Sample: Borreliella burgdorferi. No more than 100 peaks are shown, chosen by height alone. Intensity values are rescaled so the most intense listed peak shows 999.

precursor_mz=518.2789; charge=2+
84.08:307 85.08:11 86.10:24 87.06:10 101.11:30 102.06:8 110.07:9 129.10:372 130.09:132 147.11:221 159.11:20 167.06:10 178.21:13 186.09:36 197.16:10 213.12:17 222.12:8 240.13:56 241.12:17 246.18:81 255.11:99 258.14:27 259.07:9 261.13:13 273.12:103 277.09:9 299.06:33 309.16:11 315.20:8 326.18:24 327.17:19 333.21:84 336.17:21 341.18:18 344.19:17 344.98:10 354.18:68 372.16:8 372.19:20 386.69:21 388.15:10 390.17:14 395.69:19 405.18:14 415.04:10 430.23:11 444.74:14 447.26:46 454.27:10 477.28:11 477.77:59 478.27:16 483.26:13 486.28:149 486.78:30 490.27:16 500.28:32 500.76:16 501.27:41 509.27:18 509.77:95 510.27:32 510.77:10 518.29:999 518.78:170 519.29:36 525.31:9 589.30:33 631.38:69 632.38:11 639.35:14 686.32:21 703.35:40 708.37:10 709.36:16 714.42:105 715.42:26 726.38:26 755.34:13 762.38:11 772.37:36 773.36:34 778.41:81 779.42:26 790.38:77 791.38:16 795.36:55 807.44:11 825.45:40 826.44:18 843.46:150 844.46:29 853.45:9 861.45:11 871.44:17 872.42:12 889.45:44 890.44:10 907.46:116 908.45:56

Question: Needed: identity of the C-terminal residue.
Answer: Lysine [K].

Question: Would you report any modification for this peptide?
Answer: Yes, list oxidation on M3.

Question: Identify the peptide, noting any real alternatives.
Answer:
1) KEM[Oxidation]LANSVK	high, 99%

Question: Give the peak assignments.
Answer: [(84.08, "imm(K-NH3)"), (85.08, "imm(K-NH3)+i"), (86.10, "imm(L/I)"), (87.06, "imm(N)"), (101.11, "a1"), (102.06, "imm(E)"), (129.10, "y1-H2O"), (130.09, "y1-NH3"), (147.11, "y1"), (186.09, "int. AN"), (240.13, "b2-H2O"), (241.12, "b2-NH3"), (246.18, "y2"), (255.11, "int. ANS-H2O"), (258.14, "b2"), (259.07, "int. EM[Oxidation]-H2O"), (261.13, "int. M[Oxidation]L"), (273.12, "int. ANS"), (277.09, "int. EM[Oxidation]"), (315.20, "y3-H2O"), (333.21, "y3"), (341.18, "b3-CH4SO"), (372.16, "int. EM[Oxidation]L-H2O"), (372.19, "int. ANSV"), (386.69, "b7-H2O^2"), (388.15, "b3-NH3"), (390.17, "int. EM[Oxidation]L"), (395.69, "b7^2"), (405.18, "b3"), (430.23, "y4-NH3"), (447.26, "y4"), (454.27, "b4-CH4SO"), (486.28, "precursor-CH4SO^2"), (486.78, "precursor-CH4SO^2+i"), (500.28, "y5-H2O"), (501.27, "y5-NH3"), (509.27, "precursor-H2O^2"), (509.77, "precursor-NH3^2"), (510.27, "precursor-NH3^2+i"), (510.77, "precursor-NH3^2+2i"), (525.31, "b5-CH4SO"), (589.30, "b5"), (631.38, "y6"), (632.38, "y6+i"), (639.35, "b6-CH4SO"), (686.32, "b6-NH3"), (703.35, "b6"), (714.42, "y7-CH4SO"), (715.42, "y7-CH4SO+i"), (726.38, "b7-CH4SO"), (762.38, "a7"), (772.37, "b7-H2O"), (773.36, "b7-NH3"), (778.41, "y7"), (779.42, "y7+i"), (790.38, "b7"), (791.38, "b7+i"), (825.45, "b8-CH4SO"), (826.44, "b8-CH4SO+i"), (843.46, "y8-CH4SO"), (844.46, "y8-CH4SO+i"), (861.45, "a8"), (871.44, "b8-H2O"), (872.42, "b8-NH3"), (889.45, "b8"), (890.44, "b8+i"), (907.46, "y8"), (908.45, "y8+i")]